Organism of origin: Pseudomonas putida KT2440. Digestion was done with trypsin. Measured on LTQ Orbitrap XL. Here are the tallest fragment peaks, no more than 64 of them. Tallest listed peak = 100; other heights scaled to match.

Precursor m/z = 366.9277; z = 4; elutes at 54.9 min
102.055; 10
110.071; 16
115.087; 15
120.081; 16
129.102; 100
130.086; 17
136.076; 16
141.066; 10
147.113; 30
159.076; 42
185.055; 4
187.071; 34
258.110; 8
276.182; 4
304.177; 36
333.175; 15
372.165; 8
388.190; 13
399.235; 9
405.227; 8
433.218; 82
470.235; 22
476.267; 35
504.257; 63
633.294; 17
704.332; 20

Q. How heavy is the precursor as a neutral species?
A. 1463.682 Da, from (m/z − 1.00728) × 4.

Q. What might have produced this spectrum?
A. RFEAADAAYHADK [confident, 99%]

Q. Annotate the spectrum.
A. 102.055 imm. E, 110.071 imm. H, 120.081 imm. F, 129.102 y1-18, 130.086 y1-17, 136.076 imm. Y, 147.113 y1, 159.076 internal AD-28, 187.071 internal AD, 258.110 internal AAD, 276.182 a2, 304.177 b2, 333.175 y3, 372.165 internal AYH, 388.190 y7^2, 405.227 a3, 433.218 b3, 470.235 y4, 504.257 b4, 633.294 y5, 704.332 y6

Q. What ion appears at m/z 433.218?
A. m/z 433.218 = b3; the first 3 residues (RFE), charge 1+.

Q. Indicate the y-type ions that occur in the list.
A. y1, y3, y4, y5, y6 and y7.

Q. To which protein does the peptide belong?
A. Sodium/proline symporter (putP, Q88D81), residues 530 to 542.